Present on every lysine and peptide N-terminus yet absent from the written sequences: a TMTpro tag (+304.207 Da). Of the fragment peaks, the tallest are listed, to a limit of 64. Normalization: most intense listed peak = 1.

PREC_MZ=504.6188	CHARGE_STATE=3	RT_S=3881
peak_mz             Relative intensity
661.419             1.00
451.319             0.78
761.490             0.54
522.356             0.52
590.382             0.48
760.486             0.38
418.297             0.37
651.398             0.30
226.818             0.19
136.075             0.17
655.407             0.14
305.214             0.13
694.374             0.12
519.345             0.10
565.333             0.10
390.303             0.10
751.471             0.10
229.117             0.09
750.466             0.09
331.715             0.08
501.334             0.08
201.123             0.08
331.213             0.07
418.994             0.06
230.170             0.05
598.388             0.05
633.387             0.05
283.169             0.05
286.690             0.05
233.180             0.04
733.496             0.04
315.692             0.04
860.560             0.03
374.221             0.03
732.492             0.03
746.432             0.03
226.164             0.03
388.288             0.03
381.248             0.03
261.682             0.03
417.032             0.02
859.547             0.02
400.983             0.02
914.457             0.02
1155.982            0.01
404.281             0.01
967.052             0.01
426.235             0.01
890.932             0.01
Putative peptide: IM(ox)EYGFK - high, 99%
Precursor error: -0.3 ppm
Explained intensity: 31%
Backbone bonds with an ion: 6 of 6
Protein: DNA-directed RNA polymerase subunit beta' (rpoC, Q6MJ10)
Location: 611-617
Protein's organism: Bdellovibrio bacteriovorus
Assigned peaks: 136.08 Imm-Y | 226.16 y1²⁺ | 305.21 whole tag | 390.30 a1 | 418.30 b1 | 451.32 y1 | 501.33 b2-CH4SO | 565.33 b2 | 598.39 y2 | 655.41 y3 | 694.37 b3 | 914.46 b5
Apparently also in the isolation window: ITAAVVEAK [z=3] - 519.35 b2 | 522.36 y2 | 590.38 b3 | 651.40 y3 | 661.42 b4 | 750.47 y4 | 760.49 b5

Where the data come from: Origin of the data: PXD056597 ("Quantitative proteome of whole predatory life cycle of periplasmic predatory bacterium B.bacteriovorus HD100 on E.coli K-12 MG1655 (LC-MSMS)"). The analysed material came from Bdellovibrio bacteriovorus HD100. Recorded for this sample: strain: HD100 and K-12 MG1655; material: cell pellet; genotype: wild type; medium: Ca/HEPES buffer. Digest: trypsin. The peptides were measured on Orbitrap Fusion Lumos.